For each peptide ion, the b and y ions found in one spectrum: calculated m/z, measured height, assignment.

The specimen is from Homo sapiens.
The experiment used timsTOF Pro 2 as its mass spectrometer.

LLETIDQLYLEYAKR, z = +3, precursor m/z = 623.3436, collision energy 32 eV
649.84 / 100 y10 2+ | 779.44 / 84 y6 | 756.91 / 65 y12 2+ | 537.31 / 60 y4 | 877.97 / 57 y14 2+ | 926.52 / 54 b8 | 592.33 / 53 y9 2+ | 821.43 / 51 y13 2+ | 666.36 / 50 y5 | 374.25 / 50 y3 |
706.38 / 46 y11 2+ | 356.22 / 41 b3 | 942.50 / 40 y7 | 1512.81 / 40 y12 | 1055.59 / 39 y8 | 1183.65 / 38 y9 | 813.44 / 21 b7 | 1298.67 / 12 y10

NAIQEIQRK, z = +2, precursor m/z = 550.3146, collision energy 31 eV
914.54 / 100 y7 | 801.46 / 84 y6 | 673.40 / 72 y5 | 299.17 / 67 b3 | 953.52 / 58 b8 | 544.36 / 56 y4 | 985.58 / 43 y8

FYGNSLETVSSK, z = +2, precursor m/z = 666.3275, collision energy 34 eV
482.20 / 100 b4 | 964.49 / 88 y9 | 650.34 / 85 y6 | 850.45 / 85 y8 | 368.16 / 83 b3 | 321.18 / 80 y3 | 1021.52 / 77 y10 | 763.42 / 69 y7 | 420.25 / 61 y4 | 569.24 / 59 b5 |
682.32 / 51 b6 | 234.14 / 50 y2 | 1184.58 / 46 y11 | 521.29 / 45 y5 | 811.36 / 45 b7 | 311.14 / 37 b2 | 1011.48 / 33 b9 | 1098.51 / 29 b10 | 1185.54 / 26 b11